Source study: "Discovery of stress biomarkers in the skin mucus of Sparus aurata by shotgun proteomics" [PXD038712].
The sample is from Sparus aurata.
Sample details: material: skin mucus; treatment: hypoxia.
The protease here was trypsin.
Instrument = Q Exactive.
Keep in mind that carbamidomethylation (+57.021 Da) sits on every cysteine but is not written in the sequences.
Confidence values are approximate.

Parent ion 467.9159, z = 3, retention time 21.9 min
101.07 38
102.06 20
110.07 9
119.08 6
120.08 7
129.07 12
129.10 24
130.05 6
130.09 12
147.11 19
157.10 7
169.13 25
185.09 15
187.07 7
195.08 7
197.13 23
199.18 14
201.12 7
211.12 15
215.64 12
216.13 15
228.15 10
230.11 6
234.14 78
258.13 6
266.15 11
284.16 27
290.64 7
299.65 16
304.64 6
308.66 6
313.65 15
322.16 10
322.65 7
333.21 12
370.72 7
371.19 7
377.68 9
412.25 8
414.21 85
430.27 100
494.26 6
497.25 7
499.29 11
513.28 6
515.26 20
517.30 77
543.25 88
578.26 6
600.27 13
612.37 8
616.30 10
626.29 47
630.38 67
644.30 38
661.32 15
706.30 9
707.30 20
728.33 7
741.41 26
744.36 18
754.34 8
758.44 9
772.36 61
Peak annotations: 101.07 = immonium Q, 102.06 = immonium E, 129.10 = y1-H2O, 130.09 = y1-NH3, 147.11 = y1, 157.10 = int. SP-CO, 169.13 = int. PV-CO, 185.09 = int. SP, 187.07 = int. AD, 197.13 = int. PV, 201.12 = int. LS, 211.12 = b2-NH3, 215.64 = y4²⁺, 216.13 = y2-H2O, 228.15 = b2, 230.11 = int. TQ, 234.14 = y2, 266.15 = int. SPV-H2O, 284.16 = int. SPV, 313.65 = b6-H2O²⁺, 322.65 = b6²⁺, 333.21 = y3, 370.72 = y7-H2O²⁺, 371.19 = int. SPVS, 377.68 = b7-H2O²⁺, 412.25 = y4-H2O, 414.21 = b4, 430.27 = y4, 499.29 = y5-H2O, 515.26 = a5, 517.30 = y5, 543.25 = b5, 612.37 = y6-H2O, 616.30 = a6, 626.29 = b6-H2O, 630.38 = y6, 644.30 = b6, 741.41 = y7-NH3, 744.36 = a7, 754.34 = b7-H2O, 758.44 = y7, 772.36 = b7
Leading candidate: ARADETQLSPVSK
Match probability: 0.99
PTMs: none
Theoretical neutral mass: 1400.7260 Da
Share of listed intensity explained: 85%
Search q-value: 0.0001
From protein: Plectin b (LOC115567390, A0A671WSJ2)
Location: 610-622
Organism: Sparus aurata
Precursor neutral mass: 1400.726 Da